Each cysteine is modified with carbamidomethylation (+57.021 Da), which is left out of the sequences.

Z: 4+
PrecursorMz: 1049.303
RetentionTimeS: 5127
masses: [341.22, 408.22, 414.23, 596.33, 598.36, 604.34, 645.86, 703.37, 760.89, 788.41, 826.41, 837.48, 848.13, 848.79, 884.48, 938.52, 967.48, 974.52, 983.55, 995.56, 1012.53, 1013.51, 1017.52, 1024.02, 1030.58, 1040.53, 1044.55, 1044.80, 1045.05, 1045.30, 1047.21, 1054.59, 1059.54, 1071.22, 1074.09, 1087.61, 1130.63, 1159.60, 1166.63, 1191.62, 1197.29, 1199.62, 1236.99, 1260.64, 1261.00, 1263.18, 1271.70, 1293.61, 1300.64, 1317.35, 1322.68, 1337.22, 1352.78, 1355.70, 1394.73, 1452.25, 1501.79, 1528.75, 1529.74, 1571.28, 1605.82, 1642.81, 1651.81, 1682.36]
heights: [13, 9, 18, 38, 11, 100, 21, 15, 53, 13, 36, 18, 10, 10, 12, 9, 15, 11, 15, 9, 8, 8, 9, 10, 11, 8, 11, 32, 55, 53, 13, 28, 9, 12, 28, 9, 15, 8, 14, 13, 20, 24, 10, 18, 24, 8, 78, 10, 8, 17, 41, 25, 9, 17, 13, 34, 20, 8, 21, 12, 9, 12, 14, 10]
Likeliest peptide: KVADALTNAVAHVDDMPNALSALSDLHAHKLRVDPVNFK as its M+1 isotope - 90%
Modified residues: none
Bond coverage: 22 of 38
Protein match: Hemoglobin subunit alpha (HBA1, P69905)
Residues: 62-100
Peak identities:
y3 408.22
b4 414.23
b12^2 596.33
b6 598.36
y5 604.34
b13^2 645.86
b14^2 703.37
b15^2 760.89
b16^2 826.41
y14^2 837.48
y23^3 848.13
b9 884.48
y16^2 938.52
b19^2 967.48
b10 983.55
b20^2 1024.02
y18^2 1030.58
prec-18^4 1044.55
prec-17^4 1044.80
prec-17^4 isotope 1045.05
prec-17^4 2nd isotope 1045.30
y28^3 1047.21
b11 1054.59
y19^2 1074.09
y9 1087.61
y20^2 1130.63
b23^2 1159.60
b34^3 1197.29
y34^3 1236.99
y23-17^2 1263.18
y23^2 1271.70
y37^3 1322.68
y24^2 1337.22
y11 1352.78
y38^3 1355.70
y25^2 1394.73
y26^2 1452.25
y27^2 1501.79
y29^2 1605.82
b16 1651.81
y31-17^2 1682.36

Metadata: Derived from Homo sapiens. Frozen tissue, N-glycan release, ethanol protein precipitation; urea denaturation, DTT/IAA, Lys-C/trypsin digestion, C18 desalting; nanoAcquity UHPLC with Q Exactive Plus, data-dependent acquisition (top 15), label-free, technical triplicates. Experimental condition: material: lung tissue; clinical group: adjacent non-malignant lung tissue; method: nanoLC-MS/MS, Q Exactive Plus, data-dependent, label-free. Peptides were generated by digestion with trypsin. Fragment ions were generated by HCD.